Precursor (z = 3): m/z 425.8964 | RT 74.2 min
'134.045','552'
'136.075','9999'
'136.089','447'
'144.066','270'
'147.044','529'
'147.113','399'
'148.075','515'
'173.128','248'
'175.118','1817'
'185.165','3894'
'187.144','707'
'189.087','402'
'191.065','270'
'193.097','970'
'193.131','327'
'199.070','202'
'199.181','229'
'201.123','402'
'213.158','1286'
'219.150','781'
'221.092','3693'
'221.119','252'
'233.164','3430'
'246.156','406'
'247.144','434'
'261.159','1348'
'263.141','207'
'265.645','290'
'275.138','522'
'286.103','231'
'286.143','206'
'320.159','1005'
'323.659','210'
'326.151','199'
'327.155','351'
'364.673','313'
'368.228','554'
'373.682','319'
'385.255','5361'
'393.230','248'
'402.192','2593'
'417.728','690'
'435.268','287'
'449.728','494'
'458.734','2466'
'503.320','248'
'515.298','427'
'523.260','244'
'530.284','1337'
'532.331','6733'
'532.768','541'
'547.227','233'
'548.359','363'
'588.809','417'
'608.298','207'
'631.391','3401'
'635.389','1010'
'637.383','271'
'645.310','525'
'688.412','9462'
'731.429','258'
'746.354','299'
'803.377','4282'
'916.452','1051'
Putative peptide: VLFLGTDHFAR, probability 99%
Modifications: none
Formula: C60H90N16O15
Monoisotopic mass: 1274.6772 Da
Error: -7.7 ppm
Bond coverage: 10 of 10
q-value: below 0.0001
Neutral mass: 1274.667 Da
Ions assigned:
y1+ 175.118
a2+ 185.165
b2+ 213.158
y2+ 246.156
y4++ 265.645
y6-H2O++ 364.673
y6++ 373.682
y3+ 393.230
y7++ 402.192
y8-H2O++ 449.728
y8++ 458.734
y9-H2O++ 523.260
y4+ 530.284
y10++ 588.809
y5+ 645.310
y6+ 746.354
y7+ 803.377
y8+ 916.452
Looks chimeric with: YGVFPLR (2+, m/z 426.24): b2+ 221.092, b3+ 320.159, y3+ 385.255, y5+ 631.391, y6+ 688.412

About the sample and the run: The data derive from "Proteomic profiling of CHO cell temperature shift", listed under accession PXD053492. In terms of species, the sample is from Cricetulus griseus. Conditions of this sample: strain: CHO-K1 (monoclonal antibody producing); material: cells; medium: SFM-II; treatment: 37 °C (no shift). The peptides come from proteins digested with trypsin. Instrument: Orbitrap Eclipse, HCD.